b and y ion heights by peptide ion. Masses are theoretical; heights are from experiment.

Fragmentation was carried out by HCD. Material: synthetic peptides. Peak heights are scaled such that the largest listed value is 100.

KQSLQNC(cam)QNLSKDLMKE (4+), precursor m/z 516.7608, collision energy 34
[148.060, 100] y1
[257.161, 21] b2
[276.155, 39] y2
[293.171, 3] b5 2+
[344.193, 28] b3
[350.193, 5] b6 2+
[382.205, 4] y6 2+
[407.196, 13] y3
[425.721, 11] y7 2+
[430.208, 4] b7 2+
[455.888, 3] y11 3+
[457.277, 36] b4
[482.263, 7] y8 2+
[520.280, 8] y4
[539.284, 12] y9 2+
[574.283, 3] y14 3+
[585.336, 14] b5
[603.313, 12] y10 2+
[635.307, 12] y5
[683.329, 10] y11 2+
[699.378, 7] b6
[740.350, 9] y12 2+
[763.402, 5] y6
[850.434, 13] y7
[963.518, 3] y8
[1077.561, 4] y9

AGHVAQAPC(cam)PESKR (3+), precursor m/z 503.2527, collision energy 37
[129.066, 1] b2
[175.119, 16] y1
[266.125, 26] b3
[282.648, 3] b6 2+
[303.214, 2] y2
[308.674, 12] y5 2+
[318.167, 3] b7 2+
[365.193, 14] b4
[366.693, 2] b8 2+
[388.690, 4] y6 2+
[390.246, 16] y3
[436.230, 16] b5
[437.216, 9] y7 2+
[472.735, 2] y8 2+
[519.289, 11] y4
[564.289, 20] b6
[616.341, 100] y5
[635.326, 40] b7
[732.379, 2] b8
[776.372, 19] y6
[873.425, 27] y7
[944.462, 4] y8

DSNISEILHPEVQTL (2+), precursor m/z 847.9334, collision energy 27
[132.102, 23] y1
[203.066, 14] b2
[233.150, 87] y2
[317.109, 100] b3
[361.208, 20] y3
[430.193, 49] b4
[517.225, 11] b5
[646.268, 14] b6
[686.372, 51] y6
[759.352, 23] b7
[790.420, 20] y14 2+
[823.431, 33] y7
[872.436, 9] b8
[936.515, 27] y8
[1009.495, 35] b9
[1049.599, 24] y9
[1178.642, 23] y10
[1235.590, 10] b11
[1265.674, 85] y11
[1334.659, 17] b12
[1378.758, 6] y12
[1462.717, 11] b13

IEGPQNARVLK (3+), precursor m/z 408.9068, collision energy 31
[147.113, 43] y1
[243.134, 21] b2
[260.197, 8] y2
[414.756, 7] y7 2+
[463.283, 40] y8 2+
[491.793, 100] y9 2+
[556.315, 45] y10 2+
[586.404, 8] y5
[700.446, 35] y6
[828.505, 20] y7
[965.516, 6] b9

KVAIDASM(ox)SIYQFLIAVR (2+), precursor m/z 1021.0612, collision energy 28
[175.119, 53] y1
[228.171, 12] b2
[274.187, 19] y2
[299.208, 20] b3
[345.224, 100] y3
[412.292, 47] b4
[458.309, 44] y4
[527.319, 81] b5
[571.393, 30] y5
[598.356, 42] b6
[685.388, 25] b7
[718.461, 31] y6
[832.423, 17] b8
[846.520, 32] y7
[871.961, 3] y15 2+
[907.479, 15] y16 2+
[919.455, 12] b9
[957.014, 11] y17 2+
[1009.583, 90] y8
[1032.539, 27] b10
[1122.667, 29] y9
[1195.603, 12] b11
[1209.699, 51] y10
[1323.661, 10] b12
[1356.734, 22] y11
[1443.766, 36] y12
[1514.804, 40] y13
[1583.814, 9] b14
[1629.830, 22] y14
[1696.898, 6] b15
[1742.915, 12] y15
[1867.003, 5] b17